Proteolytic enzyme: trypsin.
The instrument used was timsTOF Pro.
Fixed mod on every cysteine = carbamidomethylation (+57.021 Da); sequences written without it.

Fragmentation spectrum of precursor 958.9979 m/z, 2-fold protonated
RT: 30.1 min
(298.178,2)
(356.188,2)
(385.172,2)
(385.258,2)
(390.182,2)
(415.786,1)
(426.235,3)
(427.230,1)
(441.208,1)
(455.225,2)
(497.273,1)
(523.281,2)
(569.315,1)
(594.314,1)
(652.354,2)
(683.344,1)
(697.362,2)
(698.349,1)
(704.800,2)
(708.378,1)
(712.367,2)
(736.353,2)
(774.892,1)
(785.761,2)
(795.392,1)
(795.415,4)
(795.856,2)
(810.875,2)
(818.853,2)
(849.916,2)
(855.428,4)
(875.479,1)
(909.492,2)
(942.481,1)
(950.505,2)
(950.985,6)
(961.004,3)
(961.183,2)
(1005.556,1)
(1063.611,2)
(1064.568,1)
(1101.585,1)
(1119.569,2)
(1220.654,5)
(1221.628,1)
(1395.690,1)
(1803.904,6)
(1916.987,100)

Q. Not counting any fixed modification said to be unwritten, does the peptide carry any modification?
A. No, nothing to report.

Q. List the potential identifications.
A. LPSAGAAETGGPLSGEHPLR
Reliability: 0.99
Could also be: none

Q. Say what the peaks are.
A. [(385.258, "y3"), (708.378, "y6"), (795.415, "y7"), (1005.556, "y9"), (1220.654, "y12"), (774.892, "y16++"), (1803.904, "y19"), (298.178, "b3"), (426.235, "b5"), (497.273, "b6"), (697.362, "b8"), (855.428, "b10"), (1395.690, "b16"), (523.281, "y10-NH3++"), (1101.585, "y11-H2O"), (950.505, "prec-NH3++"), (1916.987, "prec"), (455.225, "internal PSAGAA")]